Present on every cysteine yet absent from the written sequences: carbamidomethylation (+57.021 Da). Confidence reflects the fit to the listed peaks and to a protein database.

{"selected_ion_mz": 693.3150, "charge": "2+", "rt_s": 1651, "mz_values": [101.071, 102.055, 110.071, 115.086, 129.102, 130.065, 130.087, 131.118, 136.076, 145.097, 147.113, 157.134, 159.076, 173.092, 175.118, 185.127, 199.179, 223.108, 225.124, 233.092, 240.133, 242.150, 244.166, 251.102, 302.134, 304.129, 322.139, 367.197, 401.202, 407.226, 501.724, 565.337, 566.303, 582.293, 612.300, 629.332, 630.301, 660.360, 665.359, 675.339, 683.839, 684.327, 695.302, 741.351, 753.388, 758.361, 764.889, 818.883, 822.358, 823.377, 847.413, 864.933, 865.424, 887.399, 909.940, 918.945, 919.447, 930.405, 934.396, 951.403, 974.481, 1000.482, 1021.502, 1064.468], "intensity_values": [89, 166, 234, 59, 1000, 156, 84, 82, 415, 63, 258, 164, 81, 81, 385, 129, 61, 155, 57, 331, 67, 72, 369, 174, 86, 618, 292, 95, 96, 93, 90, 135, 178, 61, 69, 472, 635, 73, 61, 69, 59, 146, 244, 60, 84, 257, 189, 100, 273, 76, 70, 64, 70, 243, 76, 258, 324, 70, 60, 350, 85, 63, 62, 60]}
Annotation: {"175.118": "y1 +R", "822.358": "y6", "951.403": "y7 +E", "251.102": "b2 +YS", "322.139": "b3 +A", "1064.468": "b9", "630.301": "y5-CH4SO", "758.361": "y6-CH4SO", "887.399": "y7-CH4SO", "1000.482": "y8-CH4SO", "233.092": "b2-H2O", "304.129": "b3-H2O", "223.108": "a2", "401.202": "internal SALE", "101.071": "imm Q", "102.055": "imm E", "136.076": "imm Y"}
Best match: YSALEQPM[+15.9949]QM[+15.9949]R - near certain
PTMs: oxidation on M8 and oxidation on M10
Formula: C57H92N16O20S2
Calculated monoisotopic mass: 1384.6115 Da
Precursor error: +2.8 ppm
Backbone bonds with an ion: 6 of 10
Observed mass: 1384.615 Da
Order not fixed by the main ion series: Y1-S2, Q6-Q9

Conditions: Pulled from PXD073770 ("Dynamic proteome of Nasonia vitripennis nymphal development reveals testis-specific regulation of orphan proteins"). Derived from Nasonia vitripennis. The digesting enzyme was trypsin. Instrument used: Q Exactive HF.